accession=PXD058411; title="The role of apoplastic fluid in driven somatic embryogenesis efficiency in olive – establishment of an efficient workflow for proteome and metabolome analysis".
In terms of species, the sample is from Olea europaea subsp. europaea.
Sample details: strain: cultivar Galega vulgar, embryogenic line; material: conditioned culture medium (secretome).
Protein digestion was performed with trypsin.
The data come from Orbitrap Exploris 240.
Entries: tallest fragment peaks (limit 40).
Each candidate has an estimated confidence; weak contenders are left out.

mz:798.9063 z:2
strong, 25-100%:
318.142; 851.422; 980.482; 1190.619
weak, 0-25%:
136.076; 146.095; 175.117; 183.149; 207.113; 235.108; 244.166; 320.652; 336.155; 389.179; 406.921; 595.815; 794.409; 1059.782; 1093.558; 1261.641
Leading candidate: AYTAPIEGYNTQLR (confidence 99%)
Modified residues: none
Precursor mass error: +2.3 ppm
Intensity explained: 84%
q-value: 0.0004
From protein: Cytochrome b561 and DOMON domain-containing At5g47530-like (OLEA9_A106414, A0A8S0UDG1)
Residues: 106-119
Measured neutral mass: 1595.798 Da
Order not fixed by the main ion series: A1-Y2, Y9-L13
Peak annotations: 175.12: y1 | 794.41: y6 | 851.42: y7 | 980.48: y8 | 1093.56: y9 | 1190.62: y10 | 595.82: y10^2+ | 1261.64: y11 | 235.11: b2 | 336.16: b3 | 318.14: b3-18 | 389.18: b4-18 | 207.11: a2 | 136.08: immonium Y